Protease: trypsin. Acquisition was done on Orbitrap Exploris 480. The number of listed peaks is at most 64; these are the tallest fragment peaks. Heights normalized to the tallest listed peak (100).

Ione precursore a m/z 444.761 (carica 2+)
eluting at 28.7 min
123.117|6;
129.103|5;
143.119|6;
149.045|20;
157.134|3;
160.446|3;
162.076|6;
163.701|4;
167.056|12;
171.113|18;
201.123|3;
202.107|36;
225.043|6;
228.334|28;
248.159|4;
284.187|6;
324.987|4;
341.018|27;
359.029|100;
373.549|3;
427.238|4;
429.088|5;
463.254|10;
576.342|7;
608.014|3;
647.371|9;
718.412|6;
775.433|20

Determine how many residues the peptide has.
9 residues in total.

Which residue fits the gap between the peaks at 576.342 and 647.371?
Gap: 71.029 | Match: alanine (A) | Residue mass: 71.037

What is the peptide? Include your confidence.
LGAAISQTK 0.99

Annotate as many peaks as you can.
248.159 is y2 +TK, 463.254 is y4 +SQ, 576.342 is y5 +I, 647.371 is y6 +A, 718.412 is y7 +A, 775.433 is y8 +G, 171.113 is b2 +LG, 129.103 is y1-H2O, 143.119 is a2

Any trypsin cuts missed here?
Zero.

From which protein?
Cytolysin RtxA (rtxA, A1YKW7), residues 207 to 215; it is shared, with other genes numbering 1.

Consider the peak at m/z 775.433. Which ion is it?
The peak at m/z 775.433 is assigned to y8, which represents the last 8 residues (GAAISQTK), charge 1+.